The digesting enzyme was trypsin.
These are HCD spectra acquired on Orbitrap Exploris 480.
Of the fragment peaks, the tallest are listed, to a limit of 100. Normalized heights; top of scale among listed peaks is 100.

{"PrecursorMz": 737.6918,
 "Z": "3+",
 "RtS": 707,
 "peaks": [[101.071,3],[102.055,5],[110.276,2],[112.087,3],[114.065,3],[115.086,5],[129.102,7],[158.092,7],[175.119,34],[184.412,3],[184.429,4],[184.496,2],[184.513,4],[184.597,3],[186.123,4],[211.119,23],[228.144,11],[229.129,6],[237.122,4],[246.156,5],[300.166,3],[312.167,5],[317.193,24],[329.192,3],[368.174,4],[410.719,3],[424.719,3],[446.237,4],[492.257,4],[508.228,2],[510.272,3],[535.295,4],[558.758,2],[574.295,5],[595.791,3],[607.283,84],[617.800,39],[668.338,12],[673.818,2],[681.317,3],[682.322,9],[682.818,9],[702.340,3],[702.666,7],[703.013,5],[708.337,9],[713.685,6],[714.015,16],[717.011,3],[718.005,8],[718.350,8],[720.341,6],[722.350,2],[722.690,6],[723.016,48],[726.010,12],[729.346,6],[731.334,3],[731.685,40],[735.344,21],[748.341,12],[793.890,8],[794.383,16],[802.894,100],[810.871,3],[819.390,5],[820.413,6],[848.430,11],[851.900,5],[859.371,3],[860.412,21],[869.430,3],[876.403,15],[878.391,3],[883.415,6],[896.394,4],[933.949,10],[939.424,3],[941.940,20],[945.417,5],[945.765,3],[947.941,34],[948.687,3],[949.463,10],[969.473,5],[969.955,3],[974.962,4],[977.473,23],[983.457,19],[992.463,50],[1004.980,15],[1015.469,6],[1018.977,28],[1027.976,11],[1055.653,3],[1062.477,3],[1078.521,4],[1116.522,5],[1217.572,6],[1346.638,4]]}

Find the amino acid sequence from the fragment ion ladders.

Given a precursor m/z of 737.6918 and a charge of 3+, the neutral mass equals 2210.054 Da.

From a start of water plus a proton (19.018), the y ions read from the C-terminal end:
y1 175.119: +156.101 = R
y2 246.156: +71.037 = A
y3 317.193: +71.037 = A
y4 446.237: +129.044 = E
y5 574.295: +128.058 = Q
y(n) 748.341: +174.046 = a gap that could be A + C, or S + S
y(n) 876.403: +128.062 = Q
Gap between the last y ion and the whole peptide (MH+): 1334.66 = a gap, left open

With a proton (1.007) as the starting point, the b ladder from the N-terminus reads:
b2 228.144: +227.137 = a gap that could be A + R, or L/I + N, or Q + V
b3 329.192: +101.048 = T
b4 492.257: +163.065 = Y
b5 607.283: +115.026 = D
b6 735.344: +128.061 = Q
b7 848.430: +113.086 = L/I
b8 977.473: +129.043 = E
b9 1078.521: +101.048 = T

From b 1078.521, y 876.403 and the neutral mass: 257.14 = a gap that could be E + K, or R + T

These steps get as far as <227.137>TYDQLET<257.14>Q<174.046>QEAAR, leaving the gaps open. L is written for L/I.

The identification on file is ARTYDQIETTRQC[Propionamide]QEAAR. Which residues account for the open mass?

- AR: calculated 227.138, observed 227.137
- TR: calculated 257.149, observed 257.14
- C[Propionamide]: calculated 174.046, observed 174.046
The whole peptide comes to 2210.050 Da, against 2210.054 measured.

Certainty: 90%
Marked peaks:
m/z 101.071: immonium Q
m/z 102.055: immonium E
m/z 112.087: immonium R-NH3
m/z 158.092: y(1)-NH3
m/z 175.119: y(1)
m/z 211.119: b(2)-NH3
m/z 228.144: b(2)
m/z 229.129: y(2)-NH3
m/z 246.156: y(2)
m/z 300.166: y(3)-NH3
m/z 312.167: b(3)-NH3
m/z 317.193: y(3)
m/z 329.192: b(3)
m/z 368.174: b(6)^2
m/z 424.719: b(7)^2
m/z 446.237: y(4)
m/z 492.257: b(4)
m/z 558.758: y(9)-NH3^2
m/z 574.295: y(5)
m/z 607.283: b(5)
m/z 617.800: y(10)^2
m/z 668.338: b(11)^2
m/z 673.818: y(11)-NH3^2
m/z 682.322: y(11)^2
m/z 682.818: y(11)^2 isotope
m/z 714.015: y(17)^3
m/z 731.685: parent-H2O^3
m/z 735.344: b(6)
m/z 748.341: y(6)
m/z 793.890: y(13)-H2O^2
m/z 794.383: y(13)-NH3^2
m/z 802.894: y(13)^2
m/z 810.871: b(13)-NH3^2
m/z 819.390: b(13)^2
m/z 848.430: b(7)
m/z 851.900: y(14)-NH3^2
m/z 859.371: y(7)-NH3
m/z 860.412: y(14)^2
m/z 876.403: y(7)
m/z 883.415: b(14)^2
m/z 939.424: b(15)-NH3^2
m/z 941.940: y(15)^2
m/z 947.941: b(15)^2
m/z 977.473: b(8)
m/z 983.457: b(16)^2
m/z 992.463: y(16)^2
m/z 1015.469: y(8)-NH3
m/z 1018.977: b(17)^2
m/z 1078.521: b(9)
m/z 1116.522: y(9)-NH3
m/z 1217.572: y(10)-NH3